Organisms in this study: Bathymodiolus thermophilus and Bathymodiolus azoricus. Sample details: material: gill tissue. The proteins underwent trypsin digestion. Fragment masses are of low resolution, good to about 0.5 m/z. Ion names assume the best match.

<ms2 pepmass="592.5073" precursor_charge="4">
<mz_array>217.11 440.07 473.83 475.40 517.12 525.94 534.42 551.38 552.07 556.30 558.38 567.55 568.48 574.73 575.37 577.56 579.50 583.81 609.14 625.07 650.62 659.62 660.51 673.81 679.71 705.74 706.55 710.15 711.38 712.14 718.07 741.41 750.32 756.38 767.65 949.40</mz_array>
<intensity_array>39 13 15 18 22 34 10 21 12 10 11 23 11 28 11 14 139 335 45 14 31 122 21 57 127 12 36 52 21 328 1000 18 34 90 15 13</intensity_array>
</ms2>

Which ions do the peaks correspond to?
217.11 → b2+
525.94 → b10++
551.38 → y9++
609.14 → y10++
659.62 → y11++
679.71 → y18+++
710.15 → y12++
718.07 → y19+++
756.38 → y20+++

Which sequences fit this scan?
TDDGSKDDDTTDNTHTNIHHK
Est. probability: 0.99

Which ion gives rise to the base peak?
The annotation at m/z 718.07 is y19+++, which stands for the last 19 residues (DGSKDDDTTDNTHTNIHHK), charge 3+.

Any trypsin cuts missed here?
missed=1; after K6.